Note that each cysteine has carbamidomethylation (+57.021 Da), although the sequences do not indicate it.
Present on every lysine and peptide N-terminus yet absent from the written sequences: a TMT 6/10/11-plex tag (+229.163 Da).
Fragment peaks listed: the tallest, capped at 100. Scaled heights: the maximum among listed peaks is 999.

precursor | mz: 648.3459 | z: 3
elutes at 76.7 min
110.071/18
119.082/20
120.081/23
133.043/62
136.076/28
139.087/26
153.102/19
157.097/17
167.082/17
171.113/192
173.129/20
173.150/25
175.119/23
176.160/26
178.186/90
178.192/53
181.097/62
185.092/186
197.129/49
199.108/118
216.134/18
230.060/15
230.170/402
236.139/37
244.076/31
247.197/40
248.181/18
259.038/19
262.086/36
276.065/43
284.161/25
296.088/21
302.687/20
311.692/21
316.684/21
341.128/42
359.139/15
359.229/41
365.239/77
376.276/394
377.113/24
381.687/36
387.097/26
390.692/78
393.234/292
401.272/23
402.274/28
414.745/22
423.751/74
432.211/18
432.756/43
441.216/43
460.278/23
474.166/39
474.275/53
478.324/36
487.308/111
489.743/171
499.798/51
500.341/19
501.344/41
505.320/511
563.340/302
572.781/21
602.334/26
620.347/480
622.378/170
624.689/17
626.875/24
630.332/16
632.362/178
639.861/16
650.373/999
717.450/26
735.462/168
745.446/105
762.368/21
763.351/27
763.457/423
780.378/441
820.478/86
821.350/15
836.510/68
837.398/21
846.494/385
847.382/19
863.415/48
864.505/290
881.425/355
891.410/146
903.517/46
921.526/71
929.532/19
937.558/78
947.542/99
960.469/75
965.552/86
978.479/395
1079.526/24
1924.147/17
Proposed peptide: YLGSLTTPTCDEK, probability 0.99
Modified residues: only the fixed ones | Chemical formula: C79[13C]8H141N17[15N]2O28S | Calculated monoisotopic mass: 1942.0123 Da | Bond coverage: 11 of 12 | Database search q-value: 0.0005 | Species: Homo sapiens | Order not shown by the fragments: L2-G3
Fragment assignments: 650.373 (b4), 505.320 (y2), 620.347 (y3), 780.378 (y4), 763.457 (b5), 230.170 (whole tag), 978.479 (y6), 376.276 (y1), 846.494 (b6-H2O), 881.425 (y5), 563.340 (b3), 393.234 (b1), 864.505 (b6), 171.113 (int(LG)), 632.362 (b4-H2O), 489.743 (y6++), 622.378 (a4), 735.462 (a5), 199.108 (int(TP)), 487.308 (y2-H2O), 745.446 (b5-H2O), 947.542 (b7-H2O), 965.552 (b7), 390.692 (y4++), 937.558 (a7), 365.239 (a1), 960.469 (y6-H2O), 836.510 (a6), 181.097 (int(TP-H2O)), 133.043 (imm C(cam)), 863.415 (y5-H2O), 276.065 (int(CD)), 441.216 (y5++), 341.128 (int(PTC-H2O)), 474.166 (int(PTCD)), 381.687 (y4-H2O++), 262.086 (int(TC)), 478.324 (a2), 244.076 (int(TC-H2O)), 136.076 (imm Y), 763.351 (y4-NH3), 602.334 (y3-H2O), 1079.526 (y7), 377.113 (int(TCD)), 762.368 (y4-H2O), 432.211 (y5-H2O++), 359.139 (int(PTC))

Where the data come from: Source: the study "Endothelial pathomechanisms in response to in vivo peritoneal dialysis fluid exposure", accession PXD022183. Source species: Homo sapiens. Digestion was done with trypsin. Precursors were fragmented using HCD; instrument: Q Exactive.